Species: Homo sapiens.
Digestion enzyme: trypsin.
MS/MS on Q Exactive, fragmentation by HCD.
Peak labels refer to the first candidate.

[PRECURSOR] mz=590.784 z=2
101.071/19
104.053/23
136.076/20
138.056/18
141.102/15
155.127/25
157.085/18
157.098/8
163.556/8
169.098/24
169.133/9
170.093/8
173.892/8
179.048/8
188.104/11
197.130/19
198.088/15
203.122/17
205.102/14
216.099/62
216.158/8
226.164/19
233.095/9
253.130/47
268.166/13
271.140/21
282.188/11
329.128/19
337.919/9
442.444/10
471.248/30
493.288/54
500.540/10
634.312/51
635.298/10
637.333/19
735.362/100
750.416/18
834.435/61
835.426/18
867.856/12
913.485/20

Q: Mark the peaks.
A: Imm-M (104.053) | Imm-Y (136.076) | y(1) (155.127) | a(3) (188.104) | b(3)-H2O (198.088) | int TM-CO (205.102) | b(3) (216.099) | y(2) (226.164) | int TM (233.095) | b(4)-H2O (329.128) | y(5) (471.248) | y(6) (634.312) | y(7) (735.362) | y(8) (834.435)

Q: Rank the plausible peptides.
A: GGTMVTYGGMAK[Label:13C(6)15N(2)]
Posterior probability: 0.99
Runners-up: none close